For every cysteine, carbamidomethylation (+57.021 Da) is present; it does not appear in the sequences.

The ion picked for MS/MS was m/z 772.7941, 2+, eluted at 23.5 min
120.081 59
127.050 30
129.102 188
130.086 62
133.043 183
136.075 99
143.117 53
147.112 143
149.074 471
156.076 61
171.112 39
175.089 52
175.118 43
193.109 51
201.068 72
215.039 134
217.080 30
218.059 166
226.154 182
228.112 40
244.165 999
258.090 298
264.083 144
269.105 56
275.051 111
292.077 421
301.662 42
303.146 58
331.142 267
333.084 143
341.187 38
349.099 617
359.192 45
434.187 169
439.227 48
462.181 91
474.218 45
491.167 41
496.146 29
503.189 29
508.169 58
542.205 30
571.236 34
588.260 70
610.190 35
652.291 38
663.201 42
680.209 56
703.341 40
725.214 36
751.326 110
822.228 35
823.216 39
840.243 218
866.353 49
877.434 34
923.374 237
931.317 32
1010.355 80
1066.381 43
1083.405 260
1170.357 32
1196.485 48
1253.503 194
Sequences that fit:
#1 MCGLCGDYNDDPK - 0.99
Modified residues: only the fixed ones
Molecular formula: C61H93N17O24S3
Bonds covered: 11 of 12
Organism: Mus musculus
Precursor neutral mass: 1543.574 Da
Stretches of unproven order: M1-C2
Marked peaks: 147.11 -> y1, 244.17 -> y2, 359.19 -> y3, 474.22 -> y4, 588.26 -> y5, 751.33 -> y6, 866.35 -> y7, 923.37 -> y8, 1083.41 -> y9, 542.21 -> y9^2, 1196.49 -> y10, 1253.50 -> y11, 292.08 -> b2, 349.10 -> b3, 462.18 -> b4, 129.10 -> y1-H2O, 130.09 -> y1-NH3, 226.15 -> y2-H2O, 571.24 -> y5-NH3, 1066.38 -> y9-NH3, 264.08 -> a2, 434.19 -> a4, 143.12 -> int. GL-CO, 171.11 -> int. GL, 218.06 -> int. CG, 331.14 -> int. CGL, 333.08 -> int. CGD, 496.15 -> int. CGDY, 508.17 -> int. DYND, 133.04 -> imm C(cam), 136.08 -> imm Y

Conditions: The biological material was derived from Mus musculus. The sample: material: prostate tissue small extracellular vesicles; extract: ultracentrifugation with iodixanol density cushion. The digesting enzyme was trypsin. Run on Q Exactive HF, fragmented with HCD.